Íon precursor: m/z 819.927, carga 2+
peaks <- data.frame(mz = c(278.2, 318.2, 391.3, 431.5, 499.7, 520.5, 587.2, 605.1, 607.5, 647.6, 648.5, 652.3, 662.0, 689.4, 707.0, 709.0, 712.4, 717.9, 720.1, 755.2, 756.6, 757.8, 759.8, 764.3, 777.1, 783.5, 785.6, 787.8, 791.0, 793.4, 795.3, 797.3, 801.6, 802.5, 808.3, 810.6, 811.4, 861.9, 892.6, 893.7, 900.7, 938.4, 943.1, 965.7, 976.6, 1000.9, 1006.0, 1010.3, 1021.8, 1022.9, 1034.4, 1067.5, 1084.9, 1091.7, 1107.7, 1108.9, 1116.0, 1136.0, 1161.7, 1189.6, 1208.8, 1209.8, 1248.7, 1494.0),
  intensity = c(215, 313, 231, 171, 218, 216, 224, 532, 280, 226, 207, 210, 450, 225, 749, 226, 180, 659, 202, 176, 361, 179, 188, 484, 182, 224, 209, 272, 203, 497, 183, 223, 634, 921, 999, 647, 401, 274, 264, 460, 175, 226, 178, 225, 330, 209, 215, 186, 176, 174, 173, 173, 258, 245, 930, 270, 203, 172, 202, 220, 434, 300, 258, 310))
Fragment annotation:
ion	m/z
y2+	278.2
b3+	318.2
y3+	391.3
b4+	431.5
y4+	520.5
y10++	605.1
y12++	717.9
y6+	764.3
prec-H2O++	810.6
y7+	892.6
y9+	1107.7
y9+ M+1	1108.9
y10+	1208.8
y10+ M+1	1209.8
b11+	1248.7
Proposed peptides:
1) GFILTSQKEDEIMK	high, 99%
PTMs: none
Molecular formula: C72H119N17O24S
Intensity explained: 30%
Bond coverage: 9 of 13
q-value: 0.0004

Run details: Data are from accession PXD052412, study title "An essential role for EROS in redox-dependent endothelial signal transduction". The sample was taken from Homo sapiens. Enzymatic digestion was performed using trypsin. MS/MS on LTQ Orbitrap Elite, fragmentation by CID. Low-resolution MS/MS; allow 0.5 m/z on fragment masses.